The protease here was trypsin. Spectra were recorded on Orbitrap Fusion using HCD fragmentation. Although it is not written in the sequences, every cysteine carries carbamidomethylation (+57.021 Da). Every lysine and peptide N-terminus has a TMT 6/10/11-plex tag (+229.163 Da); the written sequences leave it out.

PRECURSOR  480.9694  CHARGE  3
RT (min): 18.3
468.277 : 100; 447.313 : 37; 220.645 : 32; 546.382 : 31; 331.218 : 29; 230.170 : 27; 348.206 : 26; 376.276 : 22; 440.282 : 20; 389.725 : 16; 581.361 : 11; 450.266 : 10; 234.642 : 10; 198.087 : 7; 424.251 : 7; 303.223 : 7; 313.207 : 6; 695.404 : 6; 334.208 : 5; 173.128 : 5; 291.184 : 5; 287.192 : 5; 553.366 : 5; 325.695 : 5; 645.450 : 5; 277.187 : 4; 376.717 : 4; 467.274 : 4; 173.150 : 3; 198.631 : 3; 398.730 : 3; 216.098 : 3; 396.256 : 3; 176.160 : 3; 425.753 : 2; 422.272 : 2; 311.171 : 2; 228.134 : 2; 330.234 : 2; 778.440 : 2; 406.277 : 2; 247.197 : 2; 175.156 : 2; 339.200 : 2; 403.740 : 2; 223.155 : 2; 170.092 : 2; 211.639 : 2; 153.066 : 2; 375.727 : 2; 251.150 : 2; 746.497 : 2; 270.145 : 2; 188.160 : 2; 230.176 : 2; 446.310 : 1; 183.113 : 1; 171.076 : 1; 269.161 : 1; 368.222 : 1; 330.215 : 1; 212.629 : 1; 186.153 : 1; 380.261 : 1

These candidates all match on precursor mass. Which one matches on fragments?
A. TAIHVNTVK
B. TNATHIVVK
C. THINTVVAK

C
The b and y ions that match come to 2 for A, 2 for B and 13 for C.

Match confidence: high
Ion assignments: y1 (376.276), y2 (447.313), y3 (546.382), y4 (645.450), y5 (746.497), b1 (331.218), b2 (468.277), b2^2 (234.642), b3 (581.361), b3^2 (291.184), b4 (695.404), b4^2 (348.206), b5^2 (398.730), b2-H2O (450.266), b4-H2O^2 (339.200), b5-H2O (778.440), b5-H2O^2 (389.725), a1 (303.223), a2 (440.282), a3 (553.366), int. NT-H2O (198.087), int. NT (216.098), int. HI-CO (223.155), int. IN (228.134), int. HI (251.150), cleaved tag (230.170)